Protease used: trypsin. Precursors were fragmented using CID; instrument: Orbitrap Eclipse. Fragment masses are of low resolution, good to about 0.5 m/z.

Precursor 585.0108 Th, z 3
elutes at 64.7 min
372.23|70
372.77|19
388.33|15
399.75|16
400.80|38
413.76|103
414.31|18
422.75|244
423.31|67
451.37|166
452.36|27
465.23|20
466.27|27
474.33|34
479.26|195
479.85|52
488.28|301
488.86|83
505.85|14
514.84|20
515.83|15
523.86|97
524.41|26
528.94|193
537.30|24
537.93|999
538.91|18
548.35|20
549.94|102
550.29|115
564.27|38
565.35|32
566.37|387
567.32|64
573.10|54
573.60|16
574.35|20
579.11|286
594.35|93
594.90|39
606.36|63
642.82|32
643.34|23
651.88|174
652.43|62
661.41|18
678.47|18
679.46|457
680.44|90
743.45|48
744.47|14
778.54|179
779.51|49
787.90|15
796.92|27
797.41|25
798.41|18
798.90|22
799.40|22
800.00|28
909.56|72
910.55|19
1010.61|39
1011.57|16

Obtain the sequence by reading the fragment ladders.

Given a precursor m/z of 585.0108 and a charge of 3+, the neutral mass equals 1752.011 Da.

Beginning at water plus a proton (19.018), read the y ions from the C-terminus:
y1 451.37: +432.35 = K(+304.21)
y2 566.37: +115.00 = D
y3 679.46: +113.09 = L/I
y4 778.54: +99.08 = V
y5 909.56: +131.02 = M
y6 1010.61: +101.05 = T
Last y -> MH+ (whole peptide): 742.41 = a gap that this step does not resolve

b series, N-terminal end first, starting from the mass of a proton (1.007):
b? 606.36: +605.35 = possibly D + W, after taking off the terminal +304.21
b? 743.45: +137.09 = H

Sequence with mass gaps: {605.35}HTMVLDK[TMTpro]. Mass does not tell L from I, so L stands for either.

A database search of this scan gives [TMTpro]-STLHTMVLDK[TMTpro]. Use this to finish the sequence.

605.35 = [TMTpro]-STL (calculated 605.371)
Peptide mass: 1752.010 Da (calculated).

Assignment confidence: almost certain
Interpreted peaks:
372.23	b_4^2
413.76	b_5-H2O^2
422.75	b_5^2
451.37	y_1
452.36	y_1 isotope
465.23	a_2
479.26	b_6-H2O^2
488.28	b_6^2
528.94	b_7-H2O^2
537.93	b_7^2
566.37	y_2
567.32	y_2 isotope
579.11	precursor-H2O^3
594.35	b_8^2
606.36	b_3
651.88	b_9^2
679.46	y_3
680.44	y_3 isotope
743.45	b_4
744.47	b_4 isotope
778.54	y_4
779.51	y_4 isotope
909.56	y_5
910.55	y_5 isotope
1010.61	y_6
1011.57	y_6 isotope